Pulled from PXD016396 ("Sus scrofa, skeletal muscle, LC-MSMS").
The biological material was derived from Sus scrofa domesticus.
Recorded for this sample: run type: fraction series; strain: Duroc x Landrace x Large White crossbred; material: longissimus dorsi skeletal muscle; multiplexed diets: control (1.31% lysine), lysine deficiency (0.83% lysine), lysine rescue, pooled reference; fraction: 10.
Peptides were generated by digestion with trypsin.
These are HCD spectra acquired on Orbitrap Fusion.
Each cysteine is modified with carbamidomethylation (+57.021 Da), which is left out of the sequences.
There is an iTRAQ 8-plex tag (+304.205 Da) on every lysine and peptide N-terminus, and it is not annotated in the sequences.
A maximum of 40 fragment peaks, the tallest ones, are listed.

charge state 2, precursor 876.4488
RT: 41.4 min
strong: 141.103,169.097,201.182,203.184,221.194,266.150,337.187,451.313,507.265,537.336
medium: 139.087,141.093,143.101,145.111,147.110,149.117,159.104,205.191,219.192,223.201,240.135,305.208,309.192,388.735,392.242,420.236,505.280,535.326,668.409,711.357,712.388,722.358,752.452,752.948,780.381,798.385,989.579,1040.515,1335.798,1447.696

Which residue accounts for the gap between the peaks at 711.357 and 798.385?
The peaks are 87.028 apart, matching serine (S) with residue mass 87.032.

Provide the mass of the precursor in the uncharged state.
Applying (m/z − 1.00728) × 2 yields 1750.883 Da.

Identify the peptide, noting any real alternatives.
SDGFSIETCK (99%)

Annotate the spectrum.
y1 +K 451.31, y3 +TC 712.39, b1 +S 392.24, b2 +D 507.27, b4 +GF 711.36, b5 +S 798.39, b7 +IE 1040.52, b5-H2O 780.38, cleaved tag 305.21